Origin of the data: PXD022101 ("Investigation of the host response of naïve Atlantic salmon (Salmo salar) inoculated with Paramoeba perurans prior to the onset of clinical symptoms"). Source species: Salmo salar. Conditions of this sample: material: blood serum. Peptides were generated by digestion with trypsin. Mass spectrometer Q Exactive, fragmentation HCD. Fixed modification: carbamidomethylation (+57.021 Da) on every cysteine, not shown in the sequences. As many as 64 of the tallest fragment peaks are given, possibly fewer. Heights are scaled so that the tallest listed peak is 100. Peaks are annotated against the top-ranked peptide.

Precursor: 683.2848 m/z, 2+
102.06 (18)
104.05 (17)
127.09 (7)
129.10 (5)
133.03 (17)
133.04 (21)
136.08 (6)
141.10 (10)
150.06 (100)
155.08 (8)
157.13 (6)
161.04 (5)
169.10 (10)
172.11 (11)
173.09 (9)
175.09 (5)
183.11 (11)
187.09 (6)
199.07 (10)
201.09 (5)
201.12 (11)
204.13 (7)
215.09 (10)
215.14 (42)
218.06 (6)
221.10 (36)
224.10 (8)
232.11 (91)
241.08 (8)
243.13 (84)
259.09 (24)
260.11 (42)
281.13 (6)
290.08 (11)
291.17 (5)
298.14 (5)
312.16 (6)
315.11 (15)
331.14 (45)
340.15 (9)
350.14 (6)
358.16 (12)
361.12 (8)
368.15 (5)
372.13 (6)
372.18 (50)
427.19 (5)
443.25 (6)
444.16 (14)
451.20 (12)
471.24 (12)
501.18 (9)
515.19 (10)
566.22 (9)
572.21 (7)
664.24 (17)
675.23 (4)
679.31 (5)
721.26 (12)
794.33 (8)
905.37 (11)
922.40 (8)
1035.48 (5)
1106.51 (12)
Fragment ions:
  150.06 y1 +M
  221.10 y2 +A
  664.24 y6
  721.26 y7 +G
  243.13 b2 +IE
  372.18 b3 +E
  471.24 b4 +V
  215.14 a2
  443.25 a4
  315.11 int. PGC
  340.15 int. EEV-H2O
  358.16 int. EEV
  361.12 int. CEA
  372.13 int. GPGC
  444.16 int. PGCE
  515.19 int. PGCEA
  102.06 imm(E)
  104.05 imm(M)
  133.04 imm(C(cam))
Hits:
1. IEEVSSGPGCEAM (high, 99%)
Chemical formula: C54H88N14O23S2
Monoisotopic mass: 1364.5588 Da
Precursor error: -2.8 ppm
Share of listed intensity explained: 48%
Neutral mass: 1364.555 Da
Termini: one end was not made by the enzyme